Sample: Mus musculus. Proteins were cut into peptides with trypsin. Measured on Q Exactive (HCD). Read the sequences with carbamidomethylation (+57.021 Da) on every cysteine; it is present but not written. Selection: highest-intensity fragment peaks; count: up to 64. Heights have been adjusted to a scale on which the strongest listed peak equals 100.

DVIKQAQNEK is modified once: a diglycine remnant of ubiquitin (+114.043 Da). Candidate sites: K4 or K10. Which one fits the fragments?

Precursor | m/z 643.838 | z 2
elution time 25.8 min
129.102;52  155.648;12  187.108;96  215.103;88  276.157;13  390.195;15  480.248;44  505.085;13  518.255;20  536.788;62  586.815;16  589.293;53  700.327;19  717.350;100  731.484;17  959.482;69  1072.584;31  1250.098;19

The modification is located at K4, i.e. DVIK[+114.0429]QAQNEK. Placement on K4 fits y(4)+ at 518.255, y(5)+ at 589.293 and y(6)+ at 717.350; placement on K10 does not.

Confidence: 0.99
Peak annotations:
129.102  y(1)-H2O+
187.108  a(2)+
215.103  b(2)+
276.157  y(2)+
390.195  y(3)+
480.248  y(7)++
518.255  y(4)+
536.788  y(8)++
589.293  y(5)+
700.327  y(6)-NH3+
717.350  y(6)+
959.482  y(7)+
1072.584  y(8)+